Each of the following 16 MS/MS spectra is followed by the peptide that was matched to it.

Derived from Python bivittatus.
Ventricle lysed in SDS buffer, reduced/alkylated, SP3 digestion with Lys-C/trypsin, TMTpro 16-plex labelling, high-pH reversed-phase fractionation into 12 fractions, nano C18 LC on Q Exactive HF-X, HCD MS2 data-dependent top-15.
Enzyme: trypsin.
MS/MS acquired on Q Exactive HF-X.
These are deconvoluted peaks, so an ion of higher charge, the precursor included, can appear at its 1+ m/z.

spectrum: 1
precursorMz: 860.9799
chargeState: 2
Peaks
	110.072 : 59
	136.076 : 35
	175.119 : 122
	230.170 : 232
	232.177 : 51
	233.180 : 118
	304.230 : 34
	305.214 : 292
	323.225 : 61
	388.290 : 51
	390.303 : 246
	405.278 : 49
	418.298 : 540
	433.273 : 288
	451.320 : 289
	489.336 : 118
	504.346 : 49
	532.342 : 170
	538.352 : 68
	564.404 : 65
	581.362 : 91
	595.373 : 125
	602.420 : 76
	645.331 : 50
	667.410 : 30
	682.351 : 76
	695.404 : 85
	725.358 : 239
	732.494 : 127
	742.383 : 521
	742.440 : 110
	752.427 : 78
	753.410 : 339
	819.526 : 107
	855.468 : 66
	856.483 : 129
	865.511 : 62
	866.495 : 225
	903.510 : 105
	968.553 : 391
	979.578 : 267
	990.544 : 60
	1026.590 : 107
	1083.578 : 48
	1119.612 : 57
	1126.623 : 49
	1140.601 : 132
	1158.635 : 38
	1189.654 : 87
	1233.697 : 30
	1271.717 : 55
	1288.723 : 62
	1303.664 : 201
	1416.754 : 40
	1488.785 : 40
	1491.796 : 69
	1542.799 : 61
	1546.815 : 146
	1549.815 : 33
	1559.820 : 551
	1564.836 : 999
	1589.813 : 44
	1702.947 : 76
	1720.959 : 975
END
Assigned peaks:
175.119	y1 +R
645.331	y6
742.383	y7 +P
855.468	y8 +I
968.553	y9 +I
1083.578	y10 +D
1140.601	y11 +G
1303.664	y12 +Y
418.298	b1 +[+304.2071]-I
581.362	b2 +Y
753.410	b4 +GD
866.495	b5 +I
979.578	b6 +I
725.358	y7-NH3
390.303	a1
1720.959	parent
136.076	Y immonium
305.214	whole tag
Putative peptide: [+304.2071]-IYGDIIPPSATNR (very high)

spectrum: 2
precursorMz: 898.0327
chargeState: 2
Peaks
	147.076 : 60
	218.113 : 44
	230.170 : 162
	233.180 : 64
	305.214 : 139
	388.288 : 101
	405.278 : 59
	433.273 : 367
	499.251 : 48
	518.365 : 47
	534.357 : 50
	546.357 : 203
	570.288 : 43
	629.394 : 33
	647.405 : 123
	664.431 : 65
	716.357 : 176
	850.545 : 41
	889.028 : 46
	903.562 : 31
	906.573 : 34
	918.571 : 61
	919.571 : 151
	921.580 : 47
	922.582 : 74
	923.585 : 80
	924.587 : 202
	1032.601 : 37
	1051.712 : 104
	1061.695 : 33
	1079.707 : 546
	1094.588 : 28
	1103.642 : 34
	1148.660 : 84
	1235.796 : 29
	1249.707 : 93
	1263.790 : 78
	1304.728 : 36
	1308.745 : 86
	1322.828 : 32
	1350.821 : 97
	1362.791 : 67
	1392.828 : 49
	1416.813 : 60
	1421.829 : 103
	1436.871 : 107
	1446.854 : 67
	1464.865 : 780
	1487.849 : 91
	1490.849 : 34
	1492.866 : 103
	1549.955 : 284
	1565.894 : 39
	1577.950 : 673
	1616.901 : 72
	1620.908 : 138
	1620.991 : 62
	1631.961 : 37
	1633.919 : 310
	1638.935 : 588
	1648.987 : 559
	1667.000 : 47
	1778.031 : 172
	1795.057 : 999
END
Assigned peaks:
147.076	y1 +Q
218.113	y2 +A
716.357	y7
1148.660	y8 +K[+304.2071]
1249.707	y9 +T
1362.791	y10 +I
433.273	b1 +[+304.2071]-Q
546.357	b2 +I
647.405	b3 +T
1079.707	b4 +K[+304.2071]
1263.790	b6 +PS
1350.821	b7 +S
1464.865	b8 +N
1577.950	b9 +L
1648.987	b10 +A
629.394	b3-H2O
1061.695	b4-H2O
1446.854	b8-H2O
1631.961	b10-NH3
405.278	a1
518.365	a2
1051.712	a4
1235.796	a6
1322.828	a7
1436.871	a8
1549.955	a9
1620.991	a10
889.028	parent-H2O²⁺
1795.057	parent
499.251	internal-PSSNL
534.357	internal-TK[+304.2071]
570.288	internal-PSSNLA
305.214	whole tag
Putative peptide: [+304.2071]-QITK[+304.2071]PSSNLAQ (very high)

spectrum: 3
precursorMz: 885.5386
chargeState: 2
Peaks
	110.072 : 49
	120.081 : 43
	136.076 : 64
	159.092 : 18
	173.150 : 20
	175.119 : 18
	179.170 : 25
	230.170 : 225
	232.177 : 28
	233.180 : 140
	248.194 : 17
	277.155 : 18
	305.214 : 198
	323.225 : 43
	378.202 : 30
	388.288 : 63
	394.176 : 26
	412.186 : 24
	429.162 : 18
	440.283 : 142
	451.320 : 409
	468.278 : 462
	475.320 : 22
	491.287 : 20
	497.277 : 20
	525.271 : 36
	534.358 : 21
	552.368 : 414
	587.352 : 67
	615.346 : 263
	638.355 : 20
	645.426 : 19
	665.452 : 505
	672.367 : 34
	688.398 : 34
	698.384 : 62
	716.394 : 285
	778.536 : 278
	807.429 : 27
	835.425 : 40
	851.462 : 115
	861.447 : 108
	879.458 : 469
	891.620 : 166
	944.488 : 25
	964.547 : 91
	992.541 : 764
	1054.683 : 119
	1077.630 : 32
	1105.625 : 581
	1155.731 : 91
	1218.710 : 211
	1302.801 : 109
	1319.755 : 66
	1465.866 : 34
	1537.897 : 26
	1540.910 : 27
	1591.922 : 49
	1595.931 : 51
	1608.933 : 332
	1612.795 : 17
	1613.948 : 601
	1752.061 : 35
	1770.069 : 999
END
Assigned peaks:
451.320	y1 +K[+304.2071]
552.368	y2 +T
665.452	y3 +L
778.536	y4 +I
891.620	y5 +L
1054.683	y6 +Y
1155.731	y7 +T
1302.801	y8 +F
468.278	b1 +[+304.2071]-Y
615.346	b2 +F
716.394	b3 +T
879.458	b4 +Y
992.541	b5 +L
1105.625	b6 +I
1218.710	b7 +L
1319.755	b8 +T
534.358	y2-H2O
698.384	b3-H2O
861.447	b4-H2O
440.283	a1
587.352	a2
688.398	a3
851.462	a4
964.547	a5
1077.630	a6
1770.069	parent
277.155	internal-YL
378.202	internal-TYL
394.176	internal-FTY-H2O
412.186	internal-FTY
491.287	internal-TYLI
525.271	internal-FTYL
120.081	F immonium
136.076	Y immonium
305.214	whole tag
Putative peptide: [+304.2071]-YFTYLILTK[+304.2071] (very high)

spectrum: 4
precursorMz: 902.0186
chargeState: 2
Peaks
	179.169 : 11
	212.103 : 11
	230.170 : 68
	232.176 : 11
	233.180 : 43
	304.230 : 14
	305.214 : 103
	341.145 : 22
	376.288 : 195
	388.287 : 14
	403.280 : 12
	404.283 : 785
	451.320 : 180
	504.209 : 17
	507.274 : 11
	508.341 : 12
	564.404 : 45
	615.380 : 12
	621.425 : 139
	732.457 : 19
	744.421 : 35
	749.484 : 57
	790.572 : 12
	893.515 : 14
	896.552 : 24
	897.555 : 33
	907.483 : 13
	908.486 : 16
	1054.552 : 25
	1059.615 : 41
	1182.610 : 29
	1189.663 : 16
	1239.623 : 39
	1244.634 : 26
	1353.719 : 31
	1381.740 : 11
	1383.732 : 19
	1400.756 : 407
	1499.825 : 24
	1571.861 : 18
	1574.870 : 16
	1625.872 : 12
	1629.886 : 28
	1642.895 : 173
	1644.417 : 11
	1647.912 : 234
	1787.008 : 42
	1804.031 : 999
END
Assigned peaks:
451.320	y1 +K[+304.2071]
564.404	y2 +L
621.425	y3 +G
749.484	y4 +Q
896.552	y5 +F
1059.615	y6 +Y
404.283	b1 +[+304.2071]-V
615.380	b3 +PN
744.421	b4 +E
907.483	b5 +Y
1054.552	b6 +F
1182.610	b7 +Q
1239.623	b8 +G
732.457	y4-NH3
1381.740	y9-H2O
376.288	a1
212.103	internal-PN
341.145	internal-PNE
504.209	internal-PNEY
305.214	whole tag
Putative peptide: [+304.2071]-VPNEYFQGLK[+304.2071] (very high)

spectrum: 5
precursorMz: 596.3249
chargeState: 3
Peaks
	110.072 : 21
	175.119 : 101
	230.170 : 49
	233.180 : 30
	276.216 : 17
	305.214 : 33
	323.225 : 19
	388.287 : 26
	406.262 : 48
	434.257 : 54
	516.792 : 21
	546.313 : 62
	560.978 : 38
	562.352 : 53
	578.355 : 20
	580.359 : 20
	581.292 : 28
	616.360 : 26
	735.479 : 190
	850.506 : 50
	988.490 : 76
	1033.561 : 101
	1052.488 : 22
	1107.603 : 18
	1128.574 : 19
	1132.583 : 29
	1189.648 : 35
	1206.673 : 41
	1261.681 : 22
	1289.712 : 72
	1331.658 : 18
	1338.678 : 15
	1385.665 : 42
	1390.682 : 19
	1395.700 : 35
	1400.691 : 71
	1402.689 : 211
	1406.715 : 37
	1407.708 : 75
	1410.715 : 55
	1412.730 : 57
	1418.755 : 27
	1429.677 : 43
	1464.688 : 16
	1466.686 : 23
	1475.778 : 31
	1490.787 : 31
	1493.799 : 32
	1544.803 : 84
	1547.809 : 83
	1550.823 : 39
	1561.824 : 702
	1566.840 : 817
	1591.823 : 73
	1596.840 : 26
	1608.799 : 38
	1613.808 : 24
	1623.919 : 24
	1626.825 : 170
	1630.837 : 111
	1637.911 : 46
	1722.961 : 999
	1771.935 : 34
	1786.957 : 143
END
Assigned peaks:
175.119	y1 +R
735.479	y3 +QK[+304.2071]
850.506	y4 +D
1107.603	y6 +QE
1206.673	y7 +V
434.257	b1 +[+304.2071]-E
581.292	b2 +M[+15.9949]
1052.488	b6
1189.648	y7-NH3
1289.712	y8-CH4SO
616.360	b3-CH4SO
988.490	b6-CH4SO
406.262	a1
1786.957	parent
305.214	whole tag
Putative peptide: [+304.2071]-EM[+15.9949]VQEDQK[+304.2071]R (high)

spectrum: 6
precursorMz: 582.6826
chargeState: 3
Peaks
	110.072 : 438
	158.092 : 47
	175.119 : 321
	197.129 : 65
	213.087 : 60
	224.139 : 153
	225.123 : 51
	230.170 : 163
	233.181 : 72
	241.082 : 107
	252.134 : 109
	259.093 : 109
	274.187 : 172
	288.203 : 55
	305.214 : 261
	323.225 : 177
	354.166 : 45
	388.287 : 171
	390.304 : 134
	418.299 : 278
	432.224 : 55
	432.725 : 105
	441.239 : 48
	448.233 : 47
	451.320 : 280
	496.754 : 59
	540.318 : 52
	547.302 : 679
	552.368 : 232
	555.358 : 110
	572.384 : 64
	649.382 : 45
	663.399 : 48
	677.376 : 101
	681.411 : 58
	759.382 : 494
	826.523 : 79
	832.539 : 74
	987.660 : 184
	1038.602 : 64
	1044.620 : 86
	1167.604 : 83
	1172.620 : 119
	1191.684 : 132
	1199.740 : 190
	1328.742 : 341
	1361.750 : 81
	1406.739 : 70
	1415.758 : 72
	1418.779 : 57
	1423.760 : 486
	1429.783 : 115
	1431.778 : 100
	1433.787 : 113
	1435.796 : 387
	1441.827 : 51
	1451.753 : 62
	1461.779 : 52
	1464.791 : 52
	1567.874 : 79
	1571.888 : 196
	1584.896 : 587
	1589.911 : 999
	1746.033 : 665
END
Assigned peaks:
175.119	y1 +R
288.203	y2 +L
448.233	y3 +C[+57.0215]
547.302	y4 +V
759.382	y6 +PD
1191.684	y7 +K[+304.2071]
1328.742	y8 +H
418.299	b1 +[+304.2071]-I
555.358	b2 +H
987.660	b3 +K[+304.2071]
1199.740	b5 +PD
158.092	y1-NH3
390.304	a1
1746.033	parent
110.072	H immonium
305.214	whole tag
Putative peptide: [+304.2071]-IHK[+304.2071]PDVC[+57.0215]LR (very high)

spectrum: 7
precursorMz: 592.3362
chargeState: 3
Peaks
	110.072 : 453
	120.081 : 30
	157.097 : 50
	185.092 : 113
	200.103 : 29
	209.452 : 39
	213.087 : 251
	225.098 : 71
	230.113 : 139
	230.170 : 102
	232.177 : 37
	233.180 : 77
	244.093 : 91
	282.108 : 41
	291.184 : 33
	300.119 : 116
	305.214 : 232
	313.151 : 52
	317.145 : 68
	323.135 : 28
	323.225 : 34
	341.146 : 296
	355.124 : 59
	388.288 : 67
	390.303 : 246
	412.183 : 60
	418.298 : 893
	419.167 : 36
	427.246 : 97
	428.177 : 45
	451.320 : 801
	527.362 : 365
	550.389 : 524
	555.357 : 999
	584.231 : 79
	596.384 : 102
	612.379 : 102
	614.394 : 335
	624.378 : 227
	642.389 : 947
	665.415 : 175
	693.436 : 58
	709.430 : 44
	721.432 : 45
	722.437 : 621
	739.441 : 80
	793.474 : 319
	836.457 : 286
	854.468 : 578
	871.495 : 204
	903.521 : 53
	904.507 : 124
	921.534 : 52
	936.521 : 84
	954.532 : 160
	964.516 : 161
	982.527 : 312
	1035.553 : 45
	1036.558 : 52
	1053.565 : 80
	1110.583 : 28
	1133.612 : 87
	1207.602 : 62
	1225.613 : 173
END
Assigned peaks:
451.320	y1 +K[+304.2071]
550.389	y2 +V
665.415	y3 +D
722.437	y4 +G
793.474	y5 +A
921.534	y6 +Q
1036.558	y7 +D
1133.612	y8 +P
418.298	b1 +[+304.2071]-L
555.357	b2 +H
642.389	b3 +S
739.441	b4 +P
854.468	b5 +D
982.527	b6 +Q
1053.565	b7 +A
1110.583	b8 +G
1225.613	b9 +D
903.521	y6-H2O
904.507	y6-NH3
624.378	b3-H2O
721.432	b4-H2O
836.457	b5-H2O
964.516	b6-H2O
1035.553	b7-H2O
1207.602	b9-H2O
390.303	a1
527.362	a2
614.394	a3
954.532	a6
157.097	internal-SP-CO
185.092	internal-SP
200.103	internal-QA
213.087	internal-PD
225.098	internal-HS
244.093	internal-DQ
282.108	internal-SPD-H2O
300.119	internal-SPD
341.146	internal-PDQ
412.183	internal-PDQA
428.177	internal-SPDQ
584.231	internal-PDQAGD
110.072	H immonium
305.214	whole tag
Putative peptide: [+304.2071]-LHSPDQAGDVK[+304.2071] (very high)

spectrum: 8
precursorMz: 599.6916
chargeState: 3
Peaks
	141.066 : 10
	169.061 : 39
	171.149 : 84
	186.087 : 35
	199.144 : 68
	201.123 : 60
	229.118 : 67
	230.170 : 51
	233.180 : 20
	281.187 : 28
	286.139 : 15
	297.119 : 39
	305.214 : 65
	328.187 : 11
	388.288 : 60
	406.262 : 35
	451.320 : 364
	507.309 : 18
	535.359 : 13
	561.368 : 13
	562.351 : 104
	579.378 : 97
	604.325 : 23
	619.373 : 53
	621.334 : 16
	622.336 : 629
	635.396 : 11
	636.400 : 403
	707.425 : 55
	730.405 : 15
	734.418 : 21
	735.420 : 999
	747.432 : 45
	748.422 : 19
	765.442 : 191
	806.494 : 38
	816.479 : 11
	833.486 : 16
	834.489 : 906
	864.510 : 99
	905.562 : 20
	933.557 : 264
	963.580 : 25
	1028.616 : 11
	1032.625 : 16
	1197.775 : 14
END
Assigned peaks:
451.320	y1 +K[+304.2071]
579.378	y2 +Q
636.400	y3 +G
765.442	y4 +E
864.510	y5 +V
963.580	y6 +V
406.262	b1 +[+304.2071]-T
507.309	b2 +T
622.336	b3 +D
735.420	b4 +I
834.489	b5 +V
933.557	b6 +V
1032.625	b7 +V
561.368	y2-H2O
562.351	y2-NH3
619.373	y3-NH3
747.432	y4-H2O
748.422	y4-NH3
604.325	b3-H2O
816.479	b5-H2O
707.425	a4
806.494	a5
905.562	a6
171.149	internal-VV-CO
186.087	internal-GQ
199.144	internal-VV
201.123	internal-DI-CO
229.118	internal-DI
286.139	internal-VEG
328.187	internal-DIV
305.214	whole tag
Putative peptide: [+304.2071]-TTDIVVVEGQK[+304.2071] (very high)

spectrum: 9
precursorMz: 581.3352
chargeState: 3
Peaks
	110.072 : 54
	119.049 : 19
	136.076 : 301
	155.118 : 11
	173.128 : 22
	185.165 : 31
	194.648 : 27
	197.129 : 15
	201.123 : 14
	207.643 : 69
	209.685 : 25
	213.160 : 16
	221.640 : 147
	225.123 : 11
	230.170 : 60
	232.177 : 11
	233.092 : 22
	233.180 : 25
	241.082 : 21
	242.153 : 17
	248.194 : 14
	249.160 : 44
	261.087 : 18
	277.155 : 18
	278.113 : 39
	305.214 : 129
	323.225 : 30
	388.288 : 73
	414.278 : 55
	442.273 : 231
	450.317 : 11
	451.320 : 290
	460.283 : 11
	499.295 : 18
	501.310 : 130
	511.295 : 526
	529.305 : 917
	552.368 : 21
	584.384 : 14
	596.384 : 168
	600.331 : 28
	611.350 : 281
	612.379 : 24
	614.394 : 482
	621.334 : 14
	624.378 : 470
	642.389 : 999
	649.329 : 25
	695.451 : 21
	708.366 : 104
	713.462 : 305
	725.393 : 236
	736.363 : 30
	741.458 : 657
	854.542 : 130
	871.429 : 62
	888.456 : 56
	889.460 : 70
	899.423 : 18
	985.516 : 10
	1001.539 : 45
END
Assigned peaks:
451.320	y1 +K[+304.2071]
611.350	y2 +C[+57.0215]
725.393	y3 +N
888.456	y4 +Y
1001.539	y5 +L
442.273	b1 +[+304.2071]-H
221.640	b1²⁺
529.305	b2 +S
642.389	b3 +L
741.458	b4 +V
854.542	b5 +L
708.366	y3-NH3
871.429	y4-NH3
511.295	b2-H2O
624.378	b3-H2O
414.278	a1
501.310	a2
614.394	a3
713.462	a4
173.128	internal-SL-CO
185.165	internal-LV-CO
201.123	internal-SL
213.160	internal-LV
249.160	internal-LY-CO
277.155	internal-LY
278.113	internal-YN
110.072	H immonium
136.076	Y immonium
305.214	whole tag
Putative peptide: [+304.2071]-HSLVLYNC[+57.0215]K[+304.2071] (very high)

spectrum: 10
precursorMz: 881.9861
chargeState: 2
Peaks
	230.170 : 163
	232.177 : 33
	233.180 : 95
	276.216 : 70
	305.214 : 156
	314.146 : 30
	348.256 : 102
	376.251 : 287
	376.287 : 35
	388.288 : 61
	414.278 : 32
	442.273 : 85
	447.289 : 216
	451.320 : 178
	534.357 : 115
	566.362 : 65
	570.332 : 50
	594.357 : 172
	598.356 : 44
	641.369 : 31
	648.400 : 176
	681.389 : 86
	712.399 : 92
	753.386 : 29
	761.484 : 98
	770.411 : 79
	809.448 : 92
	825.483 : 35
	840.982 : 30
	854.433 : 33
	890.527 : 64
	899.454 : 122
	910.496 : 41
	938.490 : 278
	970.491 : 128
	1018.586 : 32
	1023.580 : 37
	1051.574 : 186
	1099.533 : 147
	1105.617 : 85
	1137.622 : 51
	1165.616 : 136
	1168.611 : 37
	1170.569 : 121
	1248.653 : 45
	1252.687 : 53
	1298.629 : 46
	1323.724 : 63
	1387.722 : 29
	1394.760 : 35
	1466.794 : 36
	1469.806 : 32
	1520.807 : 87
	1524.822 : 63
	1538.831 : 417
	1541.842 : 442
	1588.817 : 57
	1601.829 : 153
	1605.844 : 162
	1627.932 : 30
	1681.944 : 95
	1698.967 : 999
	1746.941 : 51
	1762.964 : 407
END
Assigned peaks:
451.320	y1 +K[+304.2071]
598.356	y2 +M[+15.9949]
712.399	y3 +N
825.483	y4 +I
1387.722	y9
376.251	b1 +[+304.2071]-A
447.289	b2 +A
594.357	b3 +F
681.389	b4 +S
809.448	b5 +Q
938.490	b6 +E
1051.574	b7 +I
1165.616	b8 +N
534.357	y2-CH4SO
648.400	y3-CH4SO
761.484	y4-CH4SO
890.527	y5-CH4SO
1018.586	y6-CH4SO
1105.617	y7-CH4SO
1252.687	y8-CH4SO
1323.724	y9-CH4SO
1248.653	b9-CH4SO
348.256	a1
566.362	a3
910.496	a6
1023.580	a7
1137.622	a8
1762.964	parent
305.214	whole tag
Putative peptide: [+304.2071]-AAFSQEINM[+15.9949]K[+304.2071] (very high)

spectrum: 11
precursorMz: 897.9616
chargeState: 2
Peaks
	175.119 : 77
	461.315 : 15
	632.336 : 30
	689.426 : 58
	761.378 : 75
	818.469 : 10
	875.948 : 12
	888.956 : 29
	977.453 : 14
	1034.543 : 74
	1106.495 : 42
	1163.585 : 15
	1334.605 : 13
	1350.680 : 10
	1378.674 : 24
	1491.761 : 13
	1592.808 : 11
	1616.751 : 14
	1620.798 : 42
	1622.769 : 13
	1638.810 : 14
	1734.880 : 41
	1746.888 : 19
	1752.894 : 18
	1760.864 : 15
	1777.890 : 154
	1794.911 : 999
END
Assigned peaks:
175.119	y1 +R
632.336	y5
761.378	y6 +E
977.453	y8 +TD
1106.495	y9 +E
1334.605	y11 +LD
461.315	b1 +[+304.2071]-R
689.426	b3 +LD
818.469	b4 +E
1034.543	b6 +TD
1163.585	b7 +E
1378.674	b9 +SQ
1491.761	b10 +L
1620.798	b11 +E
1350.680	a9
1592.808	a11
888.956	parent-H2O²⁺
1794.911	parent
Putative peptide: [+304.2071]-RLDETDESQLER (very high)

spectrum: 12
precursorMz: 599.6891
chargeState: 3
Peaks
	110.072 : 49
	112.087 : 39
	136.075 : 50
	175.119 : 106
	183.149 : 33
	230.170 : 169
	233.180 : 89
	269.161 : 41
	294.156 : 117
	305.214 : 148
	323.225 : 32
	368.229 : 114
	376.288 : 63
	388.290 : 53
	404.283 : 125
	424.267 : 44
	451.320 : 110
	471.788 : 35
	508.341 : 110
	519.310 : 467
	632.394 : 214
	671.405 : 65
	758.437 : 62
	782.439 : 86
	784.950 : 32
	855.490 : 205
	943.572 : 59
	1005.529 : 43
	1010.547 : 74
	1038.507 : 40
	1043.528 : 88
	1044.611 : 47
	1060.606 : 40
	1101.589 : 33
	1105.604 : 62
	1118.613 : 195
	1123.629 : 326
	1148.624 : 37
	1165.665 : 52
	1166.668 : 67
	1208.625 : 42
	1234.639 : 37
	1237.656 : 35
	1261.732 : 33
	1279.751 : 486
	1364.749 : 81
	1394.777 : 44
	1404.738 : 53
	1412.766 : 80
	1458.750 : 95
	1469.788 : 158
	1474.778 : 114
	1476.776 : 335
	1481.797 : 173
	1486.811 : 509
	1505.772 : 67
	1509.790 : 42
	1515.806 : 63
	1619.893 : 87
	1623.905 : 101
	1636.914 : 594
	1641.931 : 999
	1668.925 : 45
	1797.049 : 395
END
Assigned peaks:
451.320	y1 +K[+304.2071]
508.341	y2 +G
671.405	y3 +Y
758.437	y4 +S
855.490	y5 +P
1165.665	y8 +PGR
404.283	b1 +[+304.2071]-V
519.310	b2 +D
632.394	b3 +L
471.788	b6²⁺ +PGR
1261.732	y9-NH3
376.288	a1
1797.049	parent
112.087	R-NH3 immonium
136.075	Y immonium
305.214	whole tag
1166.668	y8 M+1
Putative peptide: [+304.2071]-VDLPGRPSYGK[+304.2071] (very high)

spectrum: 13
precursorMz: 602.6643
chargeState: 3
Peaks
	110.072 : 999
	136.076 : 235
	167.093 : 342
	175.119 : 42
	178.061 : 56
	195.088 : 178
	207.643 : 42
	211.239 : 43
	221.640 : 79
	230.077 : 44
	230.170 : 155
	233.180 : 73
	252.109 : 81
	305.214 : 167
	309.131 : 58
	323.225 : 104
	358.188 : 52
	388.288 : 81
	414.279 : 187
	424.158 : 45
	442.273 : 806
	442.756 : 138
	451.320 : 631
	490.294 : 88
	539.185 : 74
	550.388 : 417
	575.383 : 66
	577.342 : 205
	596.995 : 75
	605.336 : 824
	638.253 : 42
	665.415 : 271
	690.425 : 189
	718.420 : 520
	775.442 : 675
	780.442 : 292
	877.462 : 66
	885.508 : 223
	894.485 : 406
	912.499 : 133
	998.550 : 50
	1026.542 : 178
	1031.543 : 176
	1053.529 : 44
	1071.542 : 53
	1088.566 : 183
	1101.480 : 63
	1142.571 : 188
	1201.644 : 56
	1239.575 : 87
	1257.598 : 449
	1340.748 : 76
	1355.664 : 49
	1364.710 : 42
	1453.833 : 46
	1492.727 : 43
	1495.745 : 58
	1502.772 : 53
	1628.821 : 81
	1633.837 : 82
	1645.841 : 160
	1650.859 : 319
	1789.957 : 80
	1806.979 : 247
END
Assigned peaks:
451.320	y1 +K[+304.2071]
550.388	y2 +V
665.415	y3 +D
780.442	y4 +D
894.485	y5 +N
1031.543	y6 +H
1088.566	y7 +G
1201.644	y8 +I
1364.710	y9 +Y
442.273	b1 +[+304.2071]-H
221.640	b1²⁺
605.336	b2 +Y
718.420	b3 +I
775.442	b4 +G
912.499	b5 +H
1026.542	b6 +N
1355.664	b9 +DDV
877.462	y5-NH3
1071.542	y7-NH3
1239.575	b8-NH3
414.279	a1
577.342	a2
690.425	a3
998.550	a6
596.995	parent-NH3³⁺
167.093	internal-GH-CO
195.088	internal-GH
230.077	internal-ND
252.109	internal-HN
309.131	internal-GHN
424.158	internal-GHND
110.072	H immonium
136.076	Y immonium
305.214	whole tag
Putative peptide: [+304.2071]-HYIGHNDDVK[+304.2071] (very high)

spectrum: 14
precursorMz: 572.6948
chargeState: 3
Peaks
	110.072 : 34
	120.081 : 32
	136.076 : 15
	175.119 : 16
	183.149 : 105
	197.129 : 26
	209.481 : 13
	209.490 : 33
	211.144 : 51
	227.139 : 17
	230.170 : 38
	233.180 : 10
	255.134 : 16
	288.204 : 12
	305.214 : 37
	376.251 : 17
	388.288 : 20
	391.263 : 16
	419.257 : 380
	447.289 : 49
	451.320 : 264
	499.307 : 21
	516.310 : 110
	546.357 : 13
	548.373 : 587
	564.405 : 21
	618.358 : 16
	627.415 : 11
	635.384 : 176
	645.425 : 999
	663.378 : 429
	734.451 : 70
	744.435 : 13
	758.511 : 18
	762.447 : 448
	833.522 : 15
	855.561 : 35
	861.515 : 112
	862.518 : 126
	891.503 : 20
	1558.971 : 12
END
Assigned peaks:
451.320	y1 +K[+304.2071]
548.373	y2 +P
645.425	y3 +P
758.511	y4 +L
855.561	y5 +P
419.257	b1 +[+304.2071]-N
516.310	b2 +P
663.378	b3 +F
762.447	b4 +V
861.515	b5 +V
627.415	y3-H2O
744.435	b4-H2O
391.263	a1
635.384	a3
734.451	a4
833.522	a5
183.149	internal-PL-CO
197.129	internal-VP
211.144	internal-PL
120.081	F immonium
305.214	whole tag
Putative peptide: [+304.2071]-NPFVVPLPPK[+304.2071] (very high)

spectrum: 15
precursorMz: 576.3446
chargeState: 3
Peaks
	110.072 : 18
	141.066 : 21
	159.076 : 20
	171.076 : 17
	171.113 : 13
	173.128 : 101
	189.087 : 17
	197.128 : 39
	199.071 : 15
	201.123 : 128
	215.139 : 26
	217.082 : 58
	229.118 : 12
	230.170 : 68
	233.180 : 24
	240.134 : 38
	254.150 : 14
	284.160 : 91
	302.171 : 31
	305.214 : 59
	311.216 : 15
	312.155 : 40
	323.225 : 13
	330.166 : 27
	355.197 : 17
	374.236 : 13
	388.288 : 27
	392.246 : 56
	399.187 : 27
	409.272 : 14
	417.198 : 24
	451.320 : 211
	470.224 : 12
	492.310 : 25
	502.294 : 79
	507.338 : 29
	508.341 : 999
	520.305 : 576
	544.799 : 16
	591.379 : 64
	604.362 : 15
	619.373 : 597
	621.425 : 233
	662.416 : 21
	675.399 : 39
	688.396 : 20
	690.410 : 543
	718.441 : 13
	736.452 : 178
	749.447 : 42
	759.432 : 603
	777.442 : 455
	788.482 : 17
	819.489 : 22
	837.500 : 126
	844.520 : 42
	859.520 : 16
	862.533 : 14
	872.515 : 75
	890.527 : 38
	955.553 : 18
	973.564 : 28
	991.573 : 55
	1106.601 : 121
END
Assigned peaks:
451.320	y1 +K[+304.2071]
508.341	y2 +G
621.425	y3 +L
311.216	y3²⁺
736.452	y4 +D
837.500	y5 +T
604.362	y9²⁺
392.246	b1 +[+304.2071]-S
520.305	b2 +Q
619.373	b3 +V
690.410	b4 +A
777.442	b5 +S
890.527	b6 +L
991.573	b7 +T
1106.601	b8 +D
718.441	y4-H2O
819.489	y5-H2O
502.294	b2-H2O
759.432	b5-H2O
872.515	b6-H2O
973.564	b7-H2O
492.310	a2
591.379	a3
662.416	a4
749.447	a5
862.533	a6
141.066	internal-AS-H2O
159.076	internal-AS
171.113	internal-VA
173.128	internal-SL-CO
189.087	internal-TD-CO
197.128	internal-LT-H2O
199.071	internal-TD-H2O
201.123	internal-SL
215.139	internal-LT
217.082	internal-TD
229.118	internal-DL
284.160	internal-SLT-H2O
302.171	internal-SLT
312.155	internal-LTD-H2O
330.166	internal-LTD
417.198	internal-SLTD
305.214	whole tag
Putative peptide: [+304.2071]-SQVASLTDLGK[+304.2071] (very high)

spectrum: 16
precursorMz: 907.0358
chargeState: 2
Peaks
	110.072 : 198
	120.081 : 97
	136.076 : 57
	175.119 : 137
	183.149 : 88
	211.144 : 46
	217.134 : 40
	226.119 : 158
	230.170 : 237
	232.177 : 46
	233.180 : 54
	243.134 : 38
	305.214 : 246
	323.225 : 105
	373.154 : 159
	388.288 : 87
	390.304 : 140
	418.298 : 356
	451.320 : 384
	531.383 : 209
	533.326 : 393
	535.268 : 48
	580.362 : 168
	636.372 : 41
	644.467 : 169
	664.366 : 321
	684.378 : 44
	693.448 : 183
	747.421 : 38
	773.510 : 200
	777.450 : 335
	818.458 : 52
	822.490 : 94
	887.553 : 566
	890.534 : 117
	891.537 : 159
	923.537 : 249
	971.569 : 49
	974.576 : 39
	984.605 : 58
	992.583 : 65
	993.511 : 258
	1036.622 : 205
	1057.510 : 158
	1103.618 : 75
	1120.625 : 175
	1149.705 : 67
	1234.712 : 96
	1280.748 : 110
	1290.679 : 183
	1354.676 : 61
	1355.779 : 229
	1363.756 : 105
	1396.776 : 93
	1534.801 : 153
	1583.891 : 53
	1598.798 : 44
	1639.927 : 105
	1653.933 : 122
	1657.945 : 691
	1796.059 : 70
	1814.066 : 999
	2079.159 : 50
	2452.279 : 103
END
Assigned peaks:
451.320	y1 +K[+304.2071]
580.362	y2 +E
693.448	y3 +L
822.490	y4 +E
923.537	y5 +T
1036.622	y6 +L
1149.705	y7 +I
1280.748	y8 +M
418.298	b1 +[+304.2071]-L
533.326	b2 +D
664.366	b3 +M
777.450	b4 +I
890.534	b5 +L
1120.625	b7 +TE
390.304	a1
636.372	a3
305.214	whole tag
Putative peptide: [+304.2071]-LDMILTELEK[+304.2071] (very high)